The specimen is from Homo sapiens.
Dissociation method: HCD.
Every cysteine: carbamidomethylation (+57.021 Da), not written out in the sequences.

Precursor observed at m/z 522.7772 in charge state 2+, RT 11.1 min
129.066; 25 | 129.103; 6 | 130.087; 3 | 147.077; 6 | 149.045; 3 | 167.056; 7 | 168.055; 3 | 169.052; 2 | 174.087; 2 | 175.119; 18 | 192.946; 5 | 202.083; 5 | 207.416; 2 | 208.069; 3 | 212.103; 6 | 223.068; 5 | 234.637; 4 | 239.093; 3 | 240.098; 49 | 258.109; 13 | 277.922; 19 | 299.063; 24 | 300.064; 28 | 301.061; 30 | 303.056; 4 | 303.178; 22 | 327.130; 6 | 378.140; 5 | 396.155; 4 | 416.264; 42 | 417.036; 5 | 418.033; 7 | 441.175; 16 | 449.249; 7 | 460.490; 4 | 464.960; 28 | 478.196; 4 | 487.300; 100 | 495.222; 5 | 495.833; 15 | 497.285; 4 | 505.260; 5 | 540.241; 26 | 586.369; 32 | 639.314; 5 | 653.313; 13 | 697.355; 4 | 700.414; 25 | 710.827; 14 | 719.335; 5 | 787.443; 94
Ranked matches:
1. EQSNVALQR, 0.99
Modifications: none
Theoretical neutral mass: 1043.5360 Da
Mass error: +3.7 ppm
Source protein: Tuftelin (TUFT1, Q9NNX1)
Residues the ladder does not order: E1-Q2
Labelled peaks:
mz,ion
175.12,y1
303.18,y2
416.26,y3
487.30,y4
586.37,y5
700.41,y6
787.44,y7
258.11,b2
449.25,y8-H2O(2+)
240.10,b2-H2O
327.13,b3-H2O
441.18,b4-H2O
540.24,b5-H2O
174.09,int. SN-CO
202.08,int. SN